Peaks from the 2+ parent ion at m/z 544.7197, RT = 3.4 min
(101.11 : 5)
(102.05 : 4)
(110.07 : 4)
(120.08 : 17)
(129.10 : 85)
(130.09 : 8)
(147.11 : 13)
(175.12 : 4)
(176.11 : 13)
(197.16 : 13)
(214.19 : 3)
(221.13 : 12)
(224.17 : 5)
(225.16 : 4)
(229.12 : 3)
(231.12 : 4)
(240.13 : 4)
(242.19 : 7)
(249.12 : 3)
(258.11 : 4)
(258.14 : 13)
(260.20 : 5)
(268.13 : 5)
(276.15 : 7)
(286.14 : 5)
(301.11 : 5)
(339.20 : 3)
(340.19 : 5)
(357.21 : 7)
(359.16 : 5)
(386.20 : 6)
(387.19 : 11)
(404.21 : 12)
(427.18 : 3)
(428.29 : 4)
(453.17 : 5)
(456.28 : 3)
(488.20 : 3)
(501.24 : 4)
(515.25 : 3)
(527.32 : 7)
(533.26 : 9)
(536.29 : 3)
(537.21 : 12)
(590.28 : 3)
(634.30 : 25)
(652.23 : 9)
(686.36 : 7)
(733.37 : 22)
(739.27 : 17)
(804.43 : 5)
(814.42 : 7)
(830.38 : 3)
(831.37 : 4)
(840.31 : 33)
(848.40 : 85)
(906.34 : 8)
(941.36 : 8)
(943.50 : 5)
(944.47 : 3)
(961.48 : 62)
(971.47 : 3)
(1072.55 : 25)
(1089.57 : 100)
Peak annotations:
m/z 175.12: y1
m/z 537.21: y4
m/z 652.23: y5
m/z 739.27: y6
m/z 840.31: y7
m/z 941.36: y8
m/z 249.12: b2
m/z 221.13: a2
m/z 120.08: F immonium
Rank 1: FTTSDSC(cam)DR
Assignment confidence: confident
Formula: C42H65N13O19S
Calculated mass: 1087.4240 Da
Mass error: +0.7 ppm
Backbone bonds with an ion: 6 of 8
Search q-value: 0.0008
Precursor neutral mass: 1087.425 Da

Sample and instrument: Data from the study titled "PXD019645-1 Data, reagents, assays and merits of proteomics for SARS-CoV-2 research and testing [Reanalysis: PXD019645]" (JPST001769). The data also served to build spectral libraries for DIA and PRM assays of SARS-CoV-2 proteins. Digest: trypsin. Spectra were acquired on Orbitrap Fusion Lumos.